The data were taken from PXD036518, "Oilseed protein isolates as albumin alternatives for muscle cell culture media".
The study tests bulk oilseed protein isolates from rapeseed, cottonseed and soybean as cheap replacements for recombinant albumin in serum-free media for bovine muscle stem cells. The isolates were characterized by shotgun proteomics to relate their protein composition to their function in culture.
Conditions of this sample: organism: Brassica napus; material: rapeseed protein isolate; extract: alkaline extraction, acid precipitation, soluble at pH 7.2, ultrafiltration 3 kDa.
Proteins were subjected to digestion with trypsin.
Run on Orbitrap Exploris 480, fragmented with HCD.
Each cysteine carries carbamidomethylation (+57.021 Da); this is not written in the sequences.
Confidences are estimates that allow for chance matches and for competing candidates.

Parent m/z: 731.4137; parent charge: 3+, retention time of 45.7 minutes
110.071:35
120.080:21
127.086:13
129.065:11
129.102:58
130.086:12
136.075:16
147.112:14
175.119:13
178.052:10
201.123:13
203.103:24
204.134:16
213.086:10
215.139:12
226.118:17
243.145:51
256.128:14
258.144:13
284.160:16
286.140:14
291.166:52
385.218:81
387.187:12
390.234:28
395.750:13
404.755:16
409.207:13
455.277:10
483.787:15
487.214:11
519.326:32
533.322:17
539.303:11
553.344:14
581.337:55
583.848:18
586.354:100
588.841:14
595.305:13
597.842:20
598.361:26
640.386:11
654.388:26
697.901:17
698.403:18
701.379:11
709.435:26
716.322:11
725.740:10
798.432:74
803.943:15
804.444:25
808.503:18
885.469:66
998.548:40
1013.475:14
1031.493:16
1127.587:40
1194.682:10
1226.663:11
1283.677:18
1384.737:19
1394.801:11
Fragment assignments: 127.086 = b2-NH3^2+ | 129.102 = y1-H2O | 130.086 = y1-NH3 | 147.112 = y1 | 201.123 = int(VT) | 204.134 = y2 | 213.086 = int(DP) | 258.144 = int(VTG) | 286.140 = int(GVE) | 291.166 = y3 | 385.218 = b3 | 387.187 = int(TGVE) | 390.234 = y4 | 395.750 = b7-H2O^2+ | 404.755 = b7^2+ | 409.207 = int(PDPV) | 455.277 = b8^2+ | 483.787 = b9^2+ | 533.322 = b10^2+ | 553.344 = a5 | 581.337 = b5 | 586.354 = y6 | 588.841 = b11-H2O^2+ | 595.305 = int(PDPVVS) | 597.842 = b11^2+ | 654.388 = b12^2+ | 697.901 = b13^2+ | 698.403 = b13^2+ 13C | 701.379 = y7 | 709.435 = b6 | 725.740 = prec-NH3^3+ | 798.432 = y8 | 803.943 = b15^2+ | 804.444 = b15^2+ 13C | 808.503 = b7 | 885.469 = y9 | 998.548 = y10 | 1127.587 = y11 | 1194.682 = b11 | 1226.663 = y12 | 1283.677 = y13 | 1384.737 = y14 | 1394.801 = b13
Possible identities:
1. RLDPVKVTGVEISPDPVVSGK - high, 99%
PTMs: none
Formula: C97H166N26O31
Mass error: -0.9 ppm
Neutral mass: 2191.219 Da